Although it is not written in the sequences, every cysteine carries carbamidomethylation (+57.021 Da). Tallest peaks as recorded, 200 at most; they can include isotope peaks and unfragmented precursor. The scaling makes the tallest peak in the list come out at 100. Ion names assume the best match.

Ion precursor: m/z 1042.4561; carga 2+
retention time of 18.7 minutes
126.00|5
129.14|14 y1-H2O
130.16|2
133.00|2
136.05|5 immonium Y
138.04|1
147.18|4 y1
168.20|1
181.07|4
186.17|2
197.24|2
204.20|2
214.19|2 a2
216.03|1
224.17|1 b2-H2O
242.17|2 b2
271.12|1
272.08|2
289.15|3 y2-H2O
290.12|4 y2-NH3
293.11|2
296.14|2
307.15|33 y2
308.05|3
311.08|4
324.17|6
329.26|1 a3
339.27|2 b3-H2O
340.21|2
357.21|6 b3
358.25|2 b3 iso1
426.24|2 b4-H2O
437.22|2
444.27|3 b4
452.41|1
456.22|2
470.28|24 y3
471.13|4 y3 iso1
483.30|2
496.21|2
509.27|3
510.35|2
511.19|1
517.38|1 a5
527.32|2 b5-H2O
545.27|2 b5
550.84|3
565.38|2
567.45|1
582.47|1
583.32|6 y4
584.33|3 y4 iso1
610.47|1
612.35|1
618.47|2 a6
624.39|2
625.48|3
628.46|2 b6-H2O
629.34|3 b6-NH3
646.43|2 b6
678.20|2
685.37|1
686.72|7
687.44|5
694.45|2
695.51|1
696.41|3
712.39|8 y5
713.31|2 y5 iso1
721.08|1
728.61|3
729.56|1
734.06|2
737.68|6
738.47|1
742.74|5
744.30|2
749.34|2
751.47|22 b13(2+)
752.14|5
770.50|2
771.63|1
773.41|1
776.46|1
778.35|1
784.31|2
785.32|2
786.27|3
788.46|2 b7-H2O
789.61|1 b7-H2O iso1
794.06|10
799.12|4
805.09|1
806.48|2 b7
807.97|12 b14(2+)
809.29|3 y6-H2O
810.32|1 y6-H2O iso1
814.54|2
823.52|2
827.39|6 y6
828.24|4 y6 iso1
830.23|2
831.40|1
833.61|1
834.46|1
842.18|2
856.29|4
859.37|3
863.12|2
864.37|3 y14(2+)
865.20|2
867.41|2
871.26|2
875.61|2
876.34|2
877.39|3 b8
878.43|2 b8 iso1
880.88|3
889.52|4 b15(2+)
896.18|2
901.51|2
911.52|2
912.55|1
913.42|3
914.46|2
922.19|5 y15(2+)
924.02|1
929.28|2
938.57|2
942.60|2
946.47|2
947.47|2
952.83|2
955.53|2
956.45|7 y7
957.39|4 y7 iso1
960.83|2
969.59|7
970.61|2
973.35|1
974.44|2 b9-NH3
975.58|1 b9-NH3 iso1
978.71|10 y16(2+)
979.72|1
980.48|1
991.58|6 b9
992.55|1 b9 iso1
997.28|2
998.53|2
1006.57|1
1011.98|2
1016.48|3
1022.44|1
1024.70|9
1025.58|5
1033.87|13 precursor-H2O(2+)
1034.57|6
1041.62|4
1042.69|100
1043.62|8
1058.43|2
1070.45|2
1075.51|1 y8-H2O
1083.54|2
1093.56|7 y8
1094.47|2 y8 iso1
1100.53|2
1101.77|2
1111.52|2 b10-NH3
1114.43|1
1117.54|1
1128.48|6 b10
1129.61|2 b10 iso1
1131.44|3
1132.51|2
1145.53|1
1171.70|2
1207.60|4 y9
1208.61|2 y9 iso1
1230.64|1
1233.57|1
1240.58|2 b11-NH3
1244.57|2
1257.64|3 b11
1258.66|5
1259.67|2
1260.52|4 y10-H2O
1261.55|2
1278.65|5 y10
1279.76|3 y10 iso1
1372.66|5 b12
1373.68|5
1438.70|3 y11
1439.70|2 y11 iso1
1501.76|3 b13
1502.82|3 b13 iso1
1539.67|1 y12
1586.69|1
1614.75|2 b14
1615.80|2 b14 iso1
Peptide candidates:
- KLDSTTCANHEDEIYCK 0.99
Modified residues: only the fixed ones
Calculated mass: 2082.8987 Da
Precursor error: -0.5 ppm
Intensity explained: 45%
Backbone bonds with an ion: 16 of 16
Protein's organism: Exaiptasia diaphana
Measured neutral mass: 2082.898 Da

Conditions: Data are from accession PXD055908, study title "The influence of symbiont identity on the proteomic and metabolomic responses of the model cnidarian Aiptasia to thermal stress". Derived from Exaiptasia diaphana. Sample details: material: host tissue fraction (symbionts removed). Digestion protease: trypsin. Spectra were acquired by HCD fragmentation; the instrument was Orbitrap Fusion Lumos. Expect fragment mass errors of up to 0.5 m/z.